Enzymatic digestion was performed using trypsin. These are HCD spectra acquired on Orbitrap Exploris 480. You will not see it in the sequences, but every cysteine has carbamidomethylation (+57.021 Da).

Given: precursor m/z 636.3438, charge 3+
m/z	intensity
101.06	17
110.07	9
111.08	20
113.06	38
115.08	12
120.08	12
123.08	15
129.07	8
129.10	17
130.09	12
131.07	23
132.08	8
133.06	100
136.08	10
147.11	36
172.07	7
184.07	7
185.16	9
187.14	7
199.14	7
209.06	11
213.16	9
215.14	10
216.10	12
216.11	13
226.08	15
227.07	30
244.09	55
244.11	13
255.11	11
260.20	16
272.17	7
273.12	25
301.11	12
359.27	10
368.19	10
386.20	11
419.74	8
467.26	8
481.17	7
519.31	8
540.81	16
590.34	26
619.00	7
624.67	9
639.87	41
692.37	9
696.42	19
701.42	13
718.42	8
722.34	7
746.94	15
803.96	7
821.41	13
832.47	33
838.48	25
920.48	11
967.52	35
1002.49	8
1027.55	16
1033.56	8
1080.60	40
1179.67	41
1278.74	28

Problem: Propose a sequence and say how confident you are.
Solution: DQGNTIVVIEHNLDVIK
ID confidence: 0.99

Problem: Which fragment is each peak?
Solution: 147.11 y1, 260.20 y2, 359.27 y3, 701.42 y6, 838.48 y7, 419.74 y7 2+, 967.52 y8, 1080.60 y9, 540.81 y9 2+, 1179.67 y10, 590.34 y10 2+, 1278.74 y11, 639.87 y11 2+, 696.42 y12 2+, 746.94 y13 2+, 803.96 y14 2+, 832.47 y15 2+, 244.09 b2, 301.11 b3, 129.10 y1-H2O, 130.09 y1-NH3, 226.08 b2-H2O, 227.07 b2-NH3, 216.10 a2, 273.12 a3, 172.07 int(GN), 185.16 int(IV-CO), 187.14 int(TI-CO), 199.14 int(VV), 213.16 int(IV), 215.14 int(TI), 386.20 int(GNTI), 110.07 imm H

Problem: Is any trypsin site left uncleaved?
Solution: No missed cleavages.